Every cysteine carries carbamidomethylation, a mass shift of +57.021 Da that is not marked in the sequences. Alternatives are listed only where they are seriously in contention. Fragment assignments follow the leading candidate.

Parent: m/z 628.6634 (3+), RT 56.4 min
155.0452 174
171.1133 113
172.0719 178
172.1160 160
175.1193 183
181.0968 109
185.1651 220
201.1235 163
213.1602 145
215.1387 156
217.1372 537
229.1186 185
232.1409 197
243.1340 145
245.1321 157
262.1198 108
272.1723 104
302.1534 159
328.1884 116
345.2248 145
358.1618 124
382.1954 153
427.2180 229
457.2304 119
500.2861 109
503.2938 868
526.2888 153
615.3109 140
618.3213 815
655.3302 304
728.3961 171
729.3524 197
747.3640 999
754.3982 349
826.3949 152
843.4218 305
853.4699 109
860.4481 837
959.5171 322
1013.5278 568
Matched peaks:
  175.1193 y(1)+ +R
  232.1409 y(2)+ +G
  345.2248 y(3)+ +L
  503.2938 y(5)+ +GT
  618.3213 y(6)+ +D
  747.3640 y(7)+ +E
  860.4481 y(8)+ +L
  959.5171 y(9)+ +V
  172.0719 b(2)+ +GN
  826.3949 b(8)+
  729.3524 y(7)-H2O+
  843.4218 y(8)-NH3+
  155.0452 b(2)-NH3+
  171.1133 int. LG
  185.1651 int. VL-CO
  201.1235 int. TV
  213.1602 int. VL
  215.1387 int. TL
  229.1186 int. VE
  243.1340 int. LE
  328.1884 int. VEV
  358.1618 int. EVE
  427.2180 int. PTVE
  457.2304 int. VEVE
  526.2888 int. PTVEV
  655.3302 int. PTVEVE
Interpretation: GNPTVEVEVVLEDGTLGR
Confidence: 99%
Alternative assignments: -
Modified residues: none
Elemental formula: C80H134N22O30
Monoisotopic mass: 1882.9636 Da
Backbone bonds with an ion: 10 of 17
From protein: Enolase (eno, Q0RCG8)
Species: Frankia alni
Measured neutral mass: 1882.968 Da
Order taken from the database: G1-N2, P3-E8, G14-T15

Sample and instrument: The sample under study is from Frankia alni ACN14a. Sample details: strain: ACN14a. Protease used: trypsin. Spectrometer: Q Exactive.